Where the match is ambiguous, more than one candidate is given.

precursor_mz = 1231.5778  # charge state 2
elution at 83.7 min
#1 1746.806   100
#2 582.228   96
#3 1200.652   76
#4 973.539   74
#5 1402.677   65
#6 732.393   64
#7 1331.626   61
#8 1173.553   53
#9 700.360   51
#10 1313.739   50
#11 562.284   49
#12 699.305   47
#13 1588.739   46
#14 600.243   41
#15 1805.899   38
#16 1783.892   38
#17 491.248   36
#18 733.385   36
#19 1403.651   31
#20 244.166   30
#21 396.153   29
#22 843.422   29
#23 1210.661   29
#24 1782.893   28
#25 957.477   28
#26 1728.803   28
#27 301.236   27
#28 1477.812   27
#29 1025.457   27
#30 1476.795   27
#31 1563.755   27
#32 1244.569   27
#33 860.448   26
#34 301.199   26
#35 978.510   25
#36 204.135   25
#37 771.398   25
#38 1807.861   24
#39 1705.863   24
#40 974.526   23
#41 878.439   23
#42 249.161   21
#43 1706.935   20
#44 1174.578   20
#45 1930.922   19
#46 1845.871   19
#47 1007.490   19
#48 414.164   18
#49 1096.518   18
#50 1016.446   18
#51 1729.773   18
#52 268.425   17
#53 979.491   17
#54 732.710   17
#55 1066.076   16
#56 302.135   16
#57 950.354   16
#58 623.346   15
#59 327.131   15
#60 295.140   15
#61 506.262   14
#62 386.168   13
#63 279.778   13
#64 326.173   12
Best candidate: QNTSWVGTWASASEWAGGNDLPK (0.99)
PTMs: none; Calculated monoisotopic mass: 2461.1299 Da; Bonds covered: 9 of 22; Protein match: Lipolytic enzyme, G-D-S-L family (PBR_0397, D8DUC4); Protein's organism: Segatella baroniae; Neutral mass: 2461.141 Da; Peptide ends: one end was not made by the enzyme; Order not shown by the fragments: Q1-W5, G7-T8, W9-A10, S11-A12, S13-E14, G17-L21, P22-K23
Explained peaks:
ion	m/z
y2	244.166
int DLP	326.173
b3-NH3	327.131
b4-NH3	414.164
b5-NH3	600.243
b6-NH3	699.305
y7	700.360
y8	771.398
y9	957.477
y11	1173.553
y13	1331.626
y15	1588.739
y17-H2O	1728.803
y17-NH3	1729.773
y17	1746.806
y18	1845.871

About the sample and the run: The sample originates from Segatella baroniae B14. Experimental condition: strain: B14; material: cells; medium: M2-B. Proteolytic enzyme: trypsin. Instrument: Q Exactive HF (fragmentation by HCD).